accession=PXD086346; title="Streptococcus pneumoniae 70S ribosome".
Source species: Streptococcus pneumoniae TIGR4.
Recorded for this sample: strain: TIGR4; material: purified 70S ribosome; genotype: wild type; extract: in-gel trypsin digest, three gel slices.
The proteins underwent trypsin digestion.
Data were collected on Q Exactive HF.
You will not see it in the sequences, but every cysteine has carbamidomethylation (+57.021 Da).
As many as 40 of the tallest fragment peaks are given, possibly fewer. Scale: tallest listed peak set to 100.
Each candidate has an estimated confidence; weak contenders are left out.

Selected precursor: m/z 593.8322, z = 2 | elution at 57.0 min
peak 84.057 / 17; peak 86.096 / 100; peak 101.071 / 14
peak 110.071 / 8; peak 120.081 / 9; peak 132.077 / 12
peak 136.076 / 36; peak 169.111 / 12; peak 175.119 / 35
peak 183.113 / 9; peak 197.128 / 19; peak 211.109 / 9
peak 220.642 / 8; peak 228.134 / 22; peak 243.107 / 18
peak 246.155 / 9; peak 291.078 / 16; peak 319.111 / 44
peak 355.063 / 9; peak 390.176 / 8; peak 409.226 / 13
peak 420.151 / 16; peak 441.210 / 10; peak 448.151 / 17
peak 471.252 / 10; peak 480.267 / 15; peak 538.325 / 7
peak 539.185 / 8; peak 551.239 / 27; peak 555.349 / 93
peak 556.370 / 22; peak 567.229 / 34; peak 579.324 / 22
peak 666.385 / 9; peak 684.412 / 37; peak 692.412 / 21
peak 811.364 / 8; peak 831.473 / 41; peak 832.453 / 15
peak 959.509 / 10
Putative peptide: INQFEPVLAR (almost certain, 99%)
Molecular formula: C54H87N15O15; Theoretical neutral mass: 1185.6506 Da; Error: -0.6 ppm; Explained intensity: 37%; Bonds covered: 5 of 9; Source protein: Potassium uptake protein, Trk family (SP_0079, A0A0H2UMX0); Location: 39-48; Protein's organism: Streptococcus pneumoniae; Measured neutral mass: 1185.650 Da; Residues the ladder does not order: I1-N2, E5-L8
Annotated peaks:
peak 84.057 / 17 = n/a; peak 86.096 / 100 = imm. L/I; peak 101.071 / 14 = imm. Q
peak 110.071 / 8 = n/a; peak 120.081 / 9 = imm. F; peak 132.077 / 12 = n/a
peak 136.076 / 36 = n/a; peak 169.111 / 12 = n/a; peak 175.119 / 35 = y1
peak 183.113 / 9 = n/a; peak 197.128 / 19 = n/a; peak 211.109 / 9 = b2-NH3
peak 220.642 / 8 = n/a; peak 228.134 / 22 = b2; peak 243.107 / 18 = n/a
peak 246.155 / 9 = y2; peak 291.078 / 16 = n/a; peak 319.111 / 44 = n/a
peak 355.063 / 9 = n/a; peak 390.176 / 8 = internal NQF; peak 409.226 / 13 = n/a
peak 420.151 / 16 = n/a; peak 441.210 / 10 = n/a; peak 448.151 / 17 = n/a
peak 471.252 / 10 = n/a; peak 480.267 / 15 = y8^2+; peak 538.325 / 7 = y5-NH3
peak 539.185 / 8 = n/a; peak 551.239 / 27 = n/a; peak 555.349 / 93 = n/a
peak 556.370 / 22 = n/a; peak 567.229 / 34 = n/a; peak 579.324 / 22 = n/a
peak 666.385 / 9 = y6-H2O; peak 684.412 / 37 = y6; peak 692.412 / 21 = n/a
peak 811.364 / 8 = n/a; peak 831.473 / 41 = y7; peak 832.453 / 15 = n/a
peak 959.509 / 10 = n/a